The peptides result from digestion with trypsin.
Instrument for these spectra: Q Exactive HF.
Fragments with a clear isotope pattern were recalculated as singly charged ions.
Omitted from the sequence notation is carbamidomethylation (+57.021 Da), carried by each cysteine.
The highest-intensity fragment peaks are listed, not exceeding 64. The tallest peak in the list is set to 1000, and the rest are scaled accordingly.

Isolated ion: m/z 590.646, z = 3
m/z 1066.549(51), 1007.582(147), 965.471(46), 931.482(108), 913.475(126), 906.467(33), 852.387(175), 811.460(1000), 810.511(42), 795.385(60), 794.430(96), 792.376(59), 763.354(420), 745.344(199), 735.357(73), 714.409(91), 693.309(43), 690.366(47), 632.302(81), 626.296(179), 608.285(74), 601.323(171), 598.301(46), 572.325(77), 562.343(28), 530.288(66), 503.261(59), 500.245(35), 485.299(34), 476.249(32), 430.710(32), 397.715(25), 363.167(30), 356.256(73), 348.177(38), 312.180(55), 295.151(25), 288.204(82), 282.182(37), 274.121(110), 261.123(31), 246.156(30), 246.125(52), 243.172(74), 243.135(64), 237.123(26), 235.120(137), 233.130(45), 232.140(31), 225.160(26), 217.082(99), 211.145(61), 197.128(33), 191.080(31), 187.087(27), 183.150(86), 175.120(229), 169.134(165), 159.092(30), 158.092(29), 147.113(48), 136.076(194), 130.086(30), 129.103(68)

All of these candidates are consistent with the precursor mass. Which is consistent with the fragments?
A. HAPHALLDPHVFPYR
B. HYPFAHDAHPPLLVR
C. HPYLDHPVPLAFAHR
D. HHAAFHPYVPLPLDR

The answer is C, HPYLDHPVPLAFAHR. Number of matched b and y ions: 1 for A, 1 for B, 11 for C and 1 for D.

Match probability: 99%
Peaks accounted for: y1 = 175.120, y2 = 312.180, y4 = 530.288, y5 = 601.323, y6 = 714.409, y7 = 811.460, y9 = 1007.582, b2 = 235.120, b5 = 626.296, b6 = 763.354, b7++ = 430.710, y1-NH3 = 158.092, y2-NH3 = 295.151, y7-NH3 = 794.430, b5-H2O = 608.285, b6-H2O = 745.344, a5 = 598.301, a6 = 735.357, PV-CO internal = 169.134, PL-CO internal = 183.150, PV internal = 197.128, PL internal = 211.145, PY-CO internal = 233.130, PY internal = 261.123, PLA internal = 282.182, immonium Y = 136.076